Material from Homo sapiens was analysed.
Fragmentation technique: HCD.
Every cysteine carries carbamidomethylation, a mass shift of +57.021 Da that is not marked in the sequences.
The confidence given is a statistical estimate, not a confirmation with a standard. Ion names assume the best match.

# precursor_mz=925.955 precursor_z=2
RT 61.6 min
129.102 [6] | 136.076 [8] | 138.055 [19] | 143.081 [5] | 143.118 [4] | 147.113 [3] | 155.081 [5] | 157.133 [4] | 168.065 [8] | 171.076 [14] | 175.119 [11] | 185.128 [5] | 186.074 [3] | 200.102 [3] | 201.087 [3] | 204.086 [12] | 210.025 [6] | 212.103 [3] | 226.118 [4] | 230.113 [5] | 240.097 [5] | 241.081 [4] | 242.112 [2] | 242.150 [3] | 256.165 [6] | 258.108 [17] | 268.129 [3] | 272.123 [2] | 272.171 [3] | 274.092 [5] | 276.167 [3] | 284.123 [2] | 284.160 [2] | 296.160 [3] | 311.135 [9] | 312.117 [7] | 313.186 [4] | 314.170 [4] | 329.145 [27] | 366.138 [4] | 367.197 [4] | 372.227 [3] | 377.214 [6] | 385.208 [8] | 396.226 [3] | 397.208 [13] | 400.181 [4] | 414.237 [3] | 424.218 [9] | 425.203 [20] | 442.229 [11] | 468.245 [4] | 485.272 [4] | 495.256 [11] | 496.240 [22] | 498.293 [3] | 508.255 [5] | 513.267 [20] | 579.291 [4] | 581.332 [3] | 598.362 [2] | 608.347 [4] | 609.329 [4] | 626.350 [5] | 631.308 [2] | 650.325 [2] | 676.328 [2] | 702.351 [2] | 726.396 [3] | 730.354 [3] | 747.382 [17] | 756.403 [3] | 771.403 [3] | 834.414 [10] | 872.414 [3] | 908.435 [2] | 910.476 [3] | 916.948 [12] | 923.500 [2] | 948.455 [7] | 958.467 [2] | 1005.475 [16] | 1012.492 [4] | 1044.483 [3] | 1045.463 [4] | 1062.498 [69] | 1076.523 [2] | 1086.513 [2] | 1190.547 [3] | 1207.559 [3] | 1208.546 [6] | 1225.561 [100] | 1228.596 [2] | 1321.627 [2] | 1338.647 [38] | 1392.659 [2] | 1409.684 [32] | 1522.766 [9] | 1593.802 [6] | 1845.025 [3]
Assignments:
y1 +R: 175.119
y2 +T: 276.167
y3 +T: 377.214
y4 +M: 508.255
y5 +A: 579.291
y6 +A: 650.325
y7 +P: 747.382
y8 +S: 834.414
y9 +N: 948.455
y10 +G: 1005.475
y11 +G: 1062.498
y12 +Y: 1225.561
y13 +I: 1338.647
y14 +A: 1409.684
y15 +L: 1522.766
y16 +A: 1593.802
b2 +QE: 258.108
b3 +A: 329.145
b4 +L: 442.229
b5 +A: 513.267
b6 +I: 626.350
y7-17: 730.354
y11-18: 1044.483
y11-17: 1045.463
y12-18: 1207.559
y13-17: 1321.627
y14-17: 1392.659
b2-18: 240.097
b2-17: 241.081
b3-18: 311.135
b3-17: 312.117
b4-18: 424.218
b4-17: 425.203
b5-18: 495.256
b5-17: 496.240
b6-17: 609.329
b7-18: 771.403
b11-18: 1086.513
a2: 230.113
a4: 414.237
a5: 485.272
precursor-18^2+: 916.948
internal AA: 143.081
internal AL-28: 157.133
internal AL: 185.128
internal EA: 201.087
internal ALA: 256.165
internal EAL-18: 296.160
internal EAL: 314.170
internal EALA: 385.208
immonium Y: 136.076
Proposed peptide: QEALAIYGGNSPAAMTTR
ID confidence: secure
Formula: C78H127N23O27S | Calculated monoisotopic mass: 1849.8992 Da | Cleavages seen: 16 of 17 | Organism: Homo sapiens | Neutral mass: 1849.895 Da